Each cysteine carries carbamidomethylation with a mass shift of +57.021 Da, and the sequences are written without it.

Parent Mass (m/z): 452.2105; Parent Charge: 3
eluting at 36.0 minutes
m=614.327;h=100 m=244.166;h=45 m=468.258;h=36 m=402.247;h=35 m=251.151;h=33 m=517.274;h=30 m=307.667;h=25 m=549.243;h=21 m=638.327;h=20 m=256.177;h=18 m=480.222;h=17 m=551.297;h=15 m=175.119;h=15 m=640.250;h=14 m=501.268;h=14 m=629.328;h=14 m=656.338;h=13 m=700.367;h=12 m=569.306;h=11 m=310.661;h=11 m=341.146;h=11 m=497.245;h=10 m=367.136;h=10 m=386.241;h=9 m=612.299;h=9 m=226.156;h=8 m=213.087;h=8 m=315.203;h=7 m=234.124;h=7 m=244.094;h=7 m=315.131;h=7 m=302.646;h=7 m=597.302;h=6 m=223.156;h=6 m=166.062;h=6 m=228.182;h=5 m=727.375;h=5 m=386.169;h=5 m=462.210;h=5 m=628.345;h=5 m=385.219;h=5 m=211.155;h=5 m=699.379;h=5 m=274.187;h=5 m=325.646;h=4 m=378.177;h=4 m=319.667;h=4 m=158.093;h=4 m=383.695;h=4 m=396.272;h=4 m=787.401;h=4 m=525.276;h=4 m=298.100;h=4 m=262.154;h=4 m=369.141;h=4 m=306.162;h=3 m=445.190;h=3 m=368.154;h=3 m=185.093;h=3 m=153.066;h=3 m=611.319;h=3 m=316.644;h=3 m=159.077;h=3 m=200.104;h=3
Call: LHGGDCTPDQVR
Conf.: 99%
PTMs: only the fixed ones
Calculated monoisotopic mass: 1353.6095 Da
Precursor mass error: +0.1 ppm
Protein: Pyrroloquinoline-quinone synthase (pqqC, Q5LTB2)
Protein's organism: Ruegeria pomeroyi
Measured neutral mass: 1353.610 Da
Peak identities:
614.327,y5
402.247,y3
251.151,b2
517.274,y4
307.667,y5^2+
480.222,b5
175.119,y1
640.250,b6
341.146,internal-PDQ
367.136,internal-HGGD
213.087,internal-PD
244.094,internal-DQ
597.302,y5-NH3
223.156,a2
462.210,b5-H2O
385.219,y3-NH3
274.187,y2
158.093,y1-NH3
185.093,internal-PD-CO
Another precursor seems to contribute: RVPDTSAQDAAPK (3+), giving y2 244.166, b2 256.177, y3 315.203, y4 386.241, b4 468.258, y5 501.268, b5 569.306, y6 629.328, b6 656.338, y7 700.367, b7 727.375, y8 787.401

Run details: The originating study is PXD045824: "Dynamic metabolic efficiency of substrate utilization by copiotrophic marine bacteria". The study covers Alteromonas macleodii and Ruegeria pomeroyi DSS-3. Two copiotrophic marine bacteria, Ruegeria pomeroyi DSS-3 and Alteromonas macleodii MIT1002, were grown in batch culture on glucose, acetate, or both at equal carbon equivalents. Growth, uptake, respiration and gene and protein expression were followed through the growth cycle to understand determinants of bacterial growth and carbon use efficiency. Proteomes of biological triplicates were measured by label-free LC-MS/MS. Sample details: strain: DSS-3; material: cells; medium: acetate. Protease: trypsin. Data acquired on Orbitrap Fusion.